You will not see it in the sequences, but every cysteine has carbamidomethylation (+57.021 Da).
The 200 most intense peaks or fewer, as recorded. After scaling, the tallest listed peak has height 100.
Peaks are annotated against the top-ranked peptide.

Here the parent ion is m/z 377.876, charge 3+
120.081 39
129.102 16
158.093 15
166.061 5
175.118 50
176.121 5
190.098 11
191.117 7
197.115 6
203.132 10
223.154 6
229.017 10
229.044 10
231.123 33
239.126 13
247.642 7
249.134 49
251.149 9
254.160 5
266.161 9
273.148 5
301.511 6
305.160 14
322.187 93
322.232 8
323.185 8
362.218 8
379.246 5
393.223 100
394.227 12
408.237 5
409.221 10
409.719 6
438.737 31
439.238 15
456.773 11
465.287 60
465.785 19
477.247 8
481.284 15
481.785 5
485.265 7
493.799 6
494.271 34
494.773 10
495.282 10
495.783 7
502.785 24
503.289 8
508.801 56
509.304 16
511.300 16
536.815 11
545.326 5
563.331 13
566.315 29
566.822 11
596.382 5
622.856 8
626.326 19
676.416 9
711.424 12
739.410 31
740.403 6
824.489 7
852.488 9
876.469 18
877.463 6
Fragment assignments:
F immonium 120.081
y(1)-NH3 158.093
y(1) 175.118
y(1) iso1 176.121
y(3)++ 197.115
int(PR) 254.160
y(2)-NH3 305.160
y(2) 322.187
y(3) 393.223
y(3) iso1 394.227
y(8)-NH3++ 456.773
y(8)++ 465.287
y(8)++ iso1 465.785
y(9)++ 508.801
y(9)++ iso1 509.304
y(5) 563.331
prec++ 566.315
prec++ iso1 566.822
b(6) 626.326
y(6) 676.416
b(7) 739.410
Match: DSPRLGLAFR (good, 90%)
Mods: none | Formula: C50H82N16O14 | Matched intensity: 53% | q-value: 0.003

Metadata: The sample originates from Homo sapiens. The peptides come from proteins digested with Lys-N. Which instrument and fragmentation? Orbitrap Eclipse and HCD.